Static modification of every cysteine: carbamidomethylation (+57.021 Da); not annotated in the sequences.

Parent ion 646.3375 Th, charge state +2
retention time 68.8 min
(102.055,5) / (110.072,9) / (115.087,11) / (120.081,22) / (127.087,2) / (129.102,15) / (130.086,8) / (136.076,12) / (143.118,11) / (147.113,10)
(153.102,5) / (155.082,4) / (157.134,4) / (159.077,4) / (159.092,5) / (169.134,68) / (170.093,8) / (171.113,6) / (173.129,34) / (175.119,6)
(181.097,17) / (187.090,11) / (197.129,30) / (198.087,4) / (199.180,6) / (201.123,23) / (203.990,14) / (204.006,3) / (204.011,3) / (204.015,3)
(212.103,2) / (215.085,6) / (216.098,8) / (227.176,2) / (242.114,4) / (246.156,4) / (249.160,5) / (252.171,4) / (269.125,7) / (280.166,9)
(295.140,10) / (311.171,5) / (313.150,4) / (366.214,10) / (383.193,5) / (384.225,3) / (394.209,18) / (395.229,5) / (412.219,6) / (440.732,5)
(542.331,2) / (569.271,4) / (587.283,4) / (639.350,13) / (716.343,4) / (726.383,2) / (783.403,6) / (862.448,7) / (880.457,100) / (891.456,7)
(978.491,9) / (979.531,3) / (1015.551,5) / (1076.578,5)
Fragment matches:
  147.113 y1
  395.229 y3
  639.350 y5
  726.383 y6
  783.403 y7
  880.457 y8
  440.732 y8++
  979.531 y9
  1076.578 y10
  216.098 b3
  313.150 b4
  412.219 b5
  129.102 y1-H2O
  130.086 y1-NH3
  862.448 y8-H2O
  198.087 b3-H2O
  295.140 b4-H2O
  394.209 b5-H2O
  384.225 a5
  242.114 int PGS
  587.283 int PGSPFT
  120.081 Imm-F
Call: GGTPVPGSPFTFK
Estimated confidence: very strong
Calculated monoisotopic mass: 1290.6608 Da; Mass error: -0.3 ppm; Bonds covered: 8 of 12; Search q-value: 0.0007

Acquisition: Digestion protease: trypsin. Acquisition was done on Q Exactive.